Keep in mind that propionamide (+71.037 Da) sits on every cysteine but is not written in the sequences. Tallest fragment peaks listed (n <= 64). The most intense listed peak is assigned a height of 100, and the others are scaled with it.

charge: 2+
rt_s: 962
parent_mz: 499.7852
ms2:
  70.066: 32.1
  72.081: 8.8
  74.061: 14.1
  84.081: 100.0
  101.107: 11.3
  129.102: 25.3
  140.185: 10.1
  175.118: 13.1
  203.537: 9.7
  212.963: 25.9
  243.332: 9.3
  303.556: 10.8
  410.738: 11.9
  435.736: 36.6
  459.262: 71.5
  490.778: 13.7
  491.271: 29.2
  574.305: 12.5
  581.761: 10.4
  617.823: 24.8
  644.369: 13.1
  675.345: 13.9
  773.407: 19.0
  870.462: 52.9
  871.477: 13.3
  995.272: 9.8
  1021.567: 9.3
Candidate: KPEAEGVIR [very high, 99%]
Molecular formula: C43H75N13O14 | Monoisotopic mass: 997.5556 Da | Precursor mass error: +0.2 ppm | Share of listed intensity explained: 54% | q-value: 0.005 | From protein: Large ribosomal subunit protein uL11m (MRPL11, Q2YDI0) | Protein's organism: Bos taurus | Neutral mass: 997.556 Da | Order taken from the database: A4-I8
Identified fragments:
84.081 imm K-NH3
870.462 y8+
435.736 y8++
70.066 imm P
491.271 precursor-NH3++
773.407 y7+
490.778 precursor-H2O++
175.118 y1+
644.369 y6+
101.107 a1+
72.081 imm V

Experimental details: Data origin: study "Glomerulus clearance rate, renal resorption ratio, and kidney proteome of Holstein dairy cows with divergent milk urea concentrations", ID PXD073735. Species: Bos taurus. Conditions of this sample: strain: German Holstein; material: kidney cortex and medulla; medium: total mixed ration, 15% crude protein. Protein digestion was performed with trypsin. The experiment used Q Exactive HF as its mass spectrometer.